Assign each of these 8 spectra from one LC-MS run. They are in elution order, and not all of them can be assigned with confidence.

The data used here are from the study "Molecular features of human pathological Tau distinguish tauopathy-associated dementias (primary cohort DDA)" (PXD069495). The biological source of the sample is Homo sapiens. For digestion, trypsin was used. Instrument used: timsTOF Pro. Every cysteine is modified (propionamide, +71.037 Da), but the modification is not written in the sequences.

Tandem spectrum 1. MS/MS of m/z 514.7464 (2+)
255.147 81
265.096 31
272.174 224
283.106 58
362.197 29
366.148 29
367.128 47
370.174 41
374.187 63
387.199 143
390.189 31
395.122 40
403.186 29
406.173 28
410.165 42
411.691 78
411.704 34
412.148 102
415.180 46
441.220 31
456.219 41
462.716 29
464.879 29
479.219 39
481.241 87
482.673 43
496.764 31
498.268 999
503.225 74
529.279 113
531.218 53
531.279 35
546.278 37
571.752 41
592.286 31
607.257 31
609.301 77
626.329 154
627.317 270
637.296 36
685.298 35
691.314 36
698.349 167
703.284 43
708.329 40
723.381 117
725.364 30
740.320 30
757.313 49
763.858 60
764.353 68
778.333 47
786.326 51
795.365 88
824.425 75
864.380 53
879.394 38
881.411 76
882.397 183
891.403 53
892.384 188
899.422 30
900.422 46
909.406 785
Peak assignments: 272.174 = y2 +PR, 498.268 = y4 +PE, 627.317 = y5 +E, 698.349 = y6 +A, 881.411 = y8 +S(-h2o)N, 531.218 = b5, 757.313 = b7 +PE, 255.147 = y2-NH3, 481.241 = y4-NH3, 609.301 = y5-H2O, 795.365 = y7-NH3, 864.380 = y8-NH3, 503.225 = a5
Proposed sequence: FS(-h2o)NAEPEPR (likely)

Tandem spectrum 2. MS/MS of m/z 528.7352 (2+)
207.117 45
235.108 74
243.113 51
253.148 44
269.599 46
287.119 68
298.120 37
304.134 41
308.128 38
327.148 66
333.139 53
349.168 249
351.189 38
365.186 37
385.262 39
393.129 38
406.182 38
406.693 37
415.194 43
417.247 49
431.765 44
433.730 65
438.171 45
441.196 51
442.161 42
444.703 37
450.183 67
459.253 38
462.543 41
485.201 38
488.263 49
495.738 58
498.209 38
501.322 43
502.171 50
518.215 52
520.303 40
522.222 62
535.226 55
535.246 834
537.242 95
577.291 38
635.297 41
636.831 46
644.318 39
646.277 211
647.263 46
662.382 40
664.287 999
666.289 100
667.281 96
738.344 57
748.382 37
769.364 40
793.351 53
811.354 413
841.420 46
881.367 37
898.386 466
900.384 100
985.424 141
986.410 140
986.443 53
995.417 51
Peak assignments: 349.168 = y2 +CR, 535.246 = y3 +W, 664.287 = y4 +E, 811.354 = y5 +F, 406.182 = y5^2, 898.386 = y6 +S, 985.424 = y7 +S, 522.222 = b5, 518.215 = y3-NH3, 646.277 = y4-H2O, 647.263 = y4-NH3, 793.351 = y5-H2O, 881.367 = y6-NH3, 235.108 = internal SF
Proposed sequence: ASSFEWCR (near certain)

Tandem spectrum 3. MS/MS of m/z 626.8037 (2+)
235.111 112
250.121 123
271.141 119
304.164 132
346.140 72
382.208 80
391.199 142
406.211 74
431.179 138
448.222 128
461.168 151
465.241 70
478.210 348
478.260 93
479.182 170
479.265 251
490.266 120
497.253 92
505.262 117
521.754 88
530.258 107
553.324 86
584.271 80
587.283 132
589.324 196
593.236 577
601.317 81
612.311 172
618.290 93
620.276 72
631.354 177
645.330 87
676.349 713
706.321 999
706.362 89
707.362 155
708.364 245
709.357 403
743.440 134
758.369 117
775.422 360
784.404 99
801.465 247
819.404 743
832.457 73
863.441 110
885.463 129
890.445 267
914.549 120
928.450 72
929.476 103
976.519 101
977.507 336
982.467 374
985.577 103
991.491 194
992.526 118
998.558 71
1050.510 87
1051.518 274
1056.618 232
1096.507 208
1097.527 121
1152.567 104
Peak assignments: 304.164 = y2 +ER, 478.210 = y3 +C, 593.236 = y4 +D, 706.321 = y5 +I, 819.404 = y6 +L, 982.467 = y7 +Y, 1096.507 = y8 +N, 271.141 = b3 +GVN, 530.258 = b5-NH3, 758.369 = b7-NH3, 618.290 = precursor-NH3^2, 391.199 = internal NYL, 490.266 = internal VNYL
Proposed sequence: GVNYLIDCER (near certain)

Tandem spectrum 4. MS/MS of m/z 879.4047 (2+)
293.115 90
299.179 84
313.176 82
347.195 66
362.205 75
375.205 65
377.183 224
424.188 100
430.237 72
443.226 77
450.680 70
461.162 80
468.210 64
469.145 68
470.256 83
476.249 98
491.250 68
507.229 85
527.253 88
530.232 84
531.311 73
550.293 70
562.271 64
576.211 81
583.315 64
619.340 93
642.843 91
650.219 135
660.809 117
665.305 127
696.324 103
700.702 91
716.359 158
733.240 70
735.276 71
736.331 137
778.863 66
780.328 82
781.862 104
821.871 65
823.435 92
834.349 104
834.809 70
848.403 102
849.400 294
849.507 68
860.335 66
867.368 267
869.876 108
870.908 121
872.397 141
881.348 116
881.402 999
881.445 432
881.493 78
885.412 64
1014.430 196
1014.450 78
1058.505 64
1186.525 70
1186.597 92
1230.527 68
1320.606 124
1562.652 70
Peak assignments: 736.331 = y7, 867.368 = y8 +M, 1014.430 = y9 +F, 780.328 = y14^2, 362.205 = b3 +VVY, 491.250 = b4 +E
Proposed sequence: VVYEN(-nh3)GVFMCAEGTGK (long shot)

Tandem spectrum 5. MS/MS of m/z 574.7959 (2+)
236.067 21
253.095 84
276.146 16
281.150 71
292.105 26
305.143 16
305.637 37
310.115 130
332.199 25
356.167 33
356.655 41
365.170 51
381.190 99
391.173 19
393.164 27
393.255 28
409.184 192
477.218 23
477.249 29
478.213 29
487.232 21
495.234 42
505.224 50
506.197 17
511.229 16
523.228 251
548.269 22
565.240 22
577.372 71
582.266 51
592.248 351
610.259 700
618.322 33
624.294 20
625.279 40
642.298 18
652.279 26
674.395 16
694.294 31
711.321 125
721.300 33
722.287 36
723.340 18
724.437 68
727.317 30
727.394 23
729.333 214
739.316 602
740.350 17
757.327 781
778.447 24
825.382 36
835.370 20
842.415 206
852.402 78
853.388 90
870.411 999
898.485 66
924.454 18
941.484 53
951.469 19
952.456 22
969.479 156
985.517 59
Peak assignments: 393.255 = y3 +FVK, 577.372 = y5 +AL, 724.437 = y6 +F, 898.485 = y7 +C, 985.517 = y8 +S
Proposed sequence: YSCFALFVK (likely)

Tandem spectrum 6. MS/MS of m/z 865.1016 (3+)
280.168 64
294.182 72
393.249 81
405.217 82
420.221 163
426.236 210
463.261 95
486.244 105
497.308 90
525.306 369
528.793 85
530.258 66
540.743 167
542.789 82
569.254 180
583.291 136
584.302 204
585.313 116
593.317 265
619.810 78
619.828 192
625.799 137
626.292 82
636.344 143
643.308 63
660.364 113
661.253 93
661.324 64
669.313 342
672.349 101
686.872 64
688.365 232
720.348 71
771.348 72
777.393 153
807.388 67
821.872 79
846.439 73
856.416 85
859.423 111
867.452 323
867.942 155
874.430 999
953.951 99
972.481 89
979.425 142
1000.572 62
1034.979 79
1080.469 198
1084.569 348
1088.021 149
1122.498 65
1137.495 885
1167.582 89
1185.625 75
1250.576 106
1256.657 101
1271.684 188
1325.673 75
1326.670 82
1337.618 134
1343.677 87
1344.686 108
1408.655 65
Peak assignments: 1337.618 = y12, 669.313 = y12^2, 1408.655 = y13 +A, 486.244 = b8^2, 1084.569 = b9 +I, 542.789 = b9^2, 1185.625 = b10 +T, 593.317 = b10^2, 1256.657 = b11 +A, 859.423 = b15^2, 420.221 = b7-H2O^2, 1167.582 = b10-H2O, 584.302 = b10-H2O^2, 619.828 = b11-H2O^2
Proposed sequence: TVIWDKNNITAQ(deam)GFQDIAVAMEK (long shot) / TVIWDKNNITAQGFQ(deam)DIAVAMEK (long shot)

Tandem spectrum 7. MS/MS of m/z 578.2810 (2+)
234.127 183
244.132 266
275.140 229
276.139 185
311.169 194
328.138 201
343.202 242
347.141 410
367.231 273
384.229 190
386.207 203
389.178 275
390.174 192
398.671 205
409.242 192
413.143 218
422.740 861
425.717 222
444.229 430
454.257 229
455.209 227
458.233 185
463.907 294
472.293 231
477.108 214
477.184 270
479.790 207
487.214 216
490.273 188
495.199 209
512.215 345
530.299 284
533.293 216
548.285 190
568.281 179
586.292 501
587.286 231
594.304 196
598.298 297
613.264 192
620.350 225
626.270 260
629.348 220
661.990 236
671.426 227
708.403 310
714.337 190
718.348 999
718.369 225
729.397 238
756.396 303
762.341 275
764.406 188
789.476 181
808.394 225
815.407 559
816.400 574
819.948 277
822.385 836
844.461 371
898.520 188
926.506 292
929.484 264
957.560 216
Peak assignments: 512.215 = y4, 626.270 = y5 +N, 822.385 = y7 +PV, 530.299 = b5, 347.141 = y3-H2O, 495.199 = y4-NH3
Proposed sequence: YGLPVNFQAM(ox) (long shot)

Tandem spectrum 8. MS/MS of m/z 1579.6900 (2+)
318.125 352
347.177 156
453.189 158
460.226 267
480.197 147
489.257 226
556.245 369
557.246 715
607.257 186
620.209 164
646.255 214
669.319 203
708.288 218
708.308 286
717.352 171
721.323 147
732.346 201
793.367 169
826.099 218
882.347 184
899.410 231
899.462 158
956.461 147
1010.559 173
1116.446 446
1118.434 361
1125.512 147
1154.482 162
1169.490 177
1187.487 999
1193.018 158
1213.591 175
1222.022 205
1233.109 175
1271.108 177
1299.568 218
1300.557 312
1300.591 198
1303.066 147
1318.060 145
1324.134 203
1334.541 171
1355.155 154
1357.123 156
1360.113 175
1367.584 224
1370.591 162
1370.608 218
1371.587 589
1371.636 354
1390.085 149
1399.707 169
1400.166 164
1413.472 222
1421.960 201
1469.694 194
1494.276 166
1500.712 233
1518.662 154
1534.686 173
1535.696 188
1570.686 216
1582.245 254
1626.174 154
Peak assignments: 556.245 = y4, 669.319 = y5 +I, 1125.512 = y10, 1299.568 = y11 +C, 1370.608 = y12 +A, 1469.694 = y13 +V, 460.226 = b4, 607.257 = b5 +M(ox), 708.308 = b6 +T, 882.347 = b7 +C, 1116.446 = b9 +AY, 1187.487 = b10 +A, 1371.587 = b12 +PS, 1169.490 = b10-H2O, 1570.686 = precursor-H2O^2
Proposed sequence: SSWVM(ox)TCAYAPSGNFVACGGLDNICSIY (very likely)